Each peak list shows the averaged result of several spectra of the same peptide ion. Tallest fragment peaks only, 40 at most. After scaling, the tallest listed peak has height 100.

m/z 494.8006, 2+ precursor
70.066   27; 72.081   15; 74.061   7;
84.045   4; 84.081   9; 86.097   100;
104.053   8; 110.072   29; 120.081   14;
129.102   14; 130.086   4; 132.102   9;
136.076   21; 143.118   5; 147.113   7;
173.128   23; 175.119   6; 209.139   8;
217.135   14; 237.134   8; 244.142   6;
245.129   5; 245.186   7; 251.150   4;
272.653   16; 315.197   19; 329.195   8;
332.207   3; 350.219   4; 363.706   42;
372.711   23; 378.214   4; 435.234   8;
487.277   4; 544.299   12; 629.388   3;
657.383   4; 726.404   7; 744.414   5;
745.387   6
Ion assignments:
m/z 86.097: imm(L/I)
m/z 363.706: b7-18^2+
m/z 110.072: imm(H)
m/z 372.711: b7^2+
m/z 272.653: b5^2+
m/z 72.081: imm(V)
m/z 544.299: b5
m/z 132.102: y1
m/z 329.195: b6^2+
m/z 237.134: b2
m/z 209.139: a2
m/z 726.404: b7-18
m/z 245.186: y2
m/z 244.142: b4^2+
m/z 744.414: b7
m/z 657.383: b6
m/z 251.150: LH internal
m/z 350.219: b3
m/z 487.277: b4
m/z 629.388: a6
Best match: HVLHGISLL, 99%
Modifications: none | Chemical formula: C46H77N13O11 | Calculated mass: 987.5866 Da | Matched intensity: 60% | Bond coverage: 7 of 8 | From protein: Bifunctional aspartokinase/homoserine dehydrogenase 1 (thrA, P00561) | Order taken from the database: H1-V2

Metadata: Taxonomy: Escherichia coli. Fragmentation by HCD.